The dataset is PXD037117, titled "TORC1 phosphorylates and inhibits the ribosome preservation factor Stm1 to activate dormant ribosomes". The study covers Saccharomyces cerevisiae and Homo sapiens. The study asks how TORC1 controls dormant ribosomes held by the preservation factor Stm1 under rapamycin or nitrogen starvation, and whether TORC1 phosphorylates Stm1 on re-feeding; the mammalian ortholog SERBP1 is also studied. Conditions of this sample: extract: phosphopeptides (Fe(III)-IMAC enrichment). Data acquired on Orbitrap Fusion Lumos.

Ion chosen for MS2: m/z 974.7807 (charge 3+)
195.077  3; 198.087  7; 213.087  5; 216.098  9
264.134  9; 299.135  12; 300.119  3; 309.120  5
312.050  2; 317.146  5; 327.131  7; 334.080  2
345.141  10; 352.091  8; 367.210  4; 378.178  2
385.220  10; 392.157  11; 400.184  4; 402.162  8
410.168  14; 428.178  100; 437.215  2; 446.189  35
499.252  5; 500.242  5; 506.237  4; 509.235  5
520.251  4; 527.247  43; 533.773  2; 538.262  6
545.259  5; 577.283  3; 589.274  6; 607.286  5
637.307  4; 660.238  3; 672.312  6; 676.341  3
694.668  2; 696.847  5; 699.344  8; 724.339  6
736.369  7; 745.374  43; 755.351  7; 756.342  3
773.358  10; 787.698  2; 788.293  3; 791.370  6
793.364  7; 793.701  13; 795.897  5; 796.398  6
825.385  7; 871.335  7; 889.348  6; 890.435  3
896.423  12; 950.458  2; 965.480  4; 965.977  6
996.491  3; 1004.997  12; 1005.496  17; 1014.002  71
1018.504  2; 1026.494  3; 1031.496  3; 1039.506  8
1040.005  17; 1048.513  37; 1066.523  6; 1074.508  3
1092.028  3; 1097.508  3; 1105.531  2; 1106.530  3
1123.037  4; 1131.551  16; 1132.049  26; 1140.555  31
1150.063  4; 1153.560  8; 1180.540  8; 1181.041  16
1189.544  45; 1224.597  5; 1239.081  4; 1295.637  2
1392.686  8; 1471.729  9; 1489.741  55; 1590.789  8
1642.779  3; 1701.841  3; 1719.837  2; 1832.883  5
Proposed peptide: (+42.01)-STNTVPSS(+79.97)PPNQTPPAASGIATSHDHTK
Assignment confidence: 98%
Modified residues: acetylation on the N-terminus and phosphorylation on S8; Elemental formula: C119H189N36O48P; Theoretical neutral mass: 2921.3193 Da; Intensity explained: 71%; Bond coverage: 20 of 27; Residues the ladder does not order: S1-N3, P6-S7, N11-Q12, G19-I20, H26-K28
Identified fragments: b4-H2O+ 428.178, y20++ 1014.002, y15+ 1489.741, y23++ 1189.544, y15++ 745.374, b5-H2O+ 527.247, y10-H2O+ 1048.513, b4+ 446.189, y23-H3PO4++ 1140.555, y20-NH3++ 1005.496, y23-NH3++ 1181.041, y8+ 896.423, y20-H2O++ 1004.997, y3+ 385.220, b3+ 345.141, TN internal 216.098, y15-H2O+ 1471.729, y11+ 1153.560, y14+ 1392.686, y16+ 1590.789, y23-H2O++ 1180.540, PSS(+79.97) internal 352.091, TN-H2O internal 198.087, b3-H2O+ 327.131, y7+ 825.385, y15-H2O++ 736.369, y16++ iso1 796.398, PPNQT internal 538.262, y10+ 1066.523, y6+ 724.339, y19++ iso1 965.977, y4+ 500.242, y12+ 1224.597, y14++ 696.847, b2-H2O+ 213.087, a3+ 317.146, y16++ 795.897, y18+ 1832.883, b5+ 545.259, y24++ 1239.081, y19++ 965.480, y5+ 637.307, y3-H2O+ 367.210, y11++ 577.283, y21++ 1097.508, PSS(+79.97)PPN internal 660.238, y22-H3PO4++ 1092.028, y13+ 1295.637, PSS(+79.97)-H2O internal 334.080, PPNQ internal 437.215, y10++ 533.773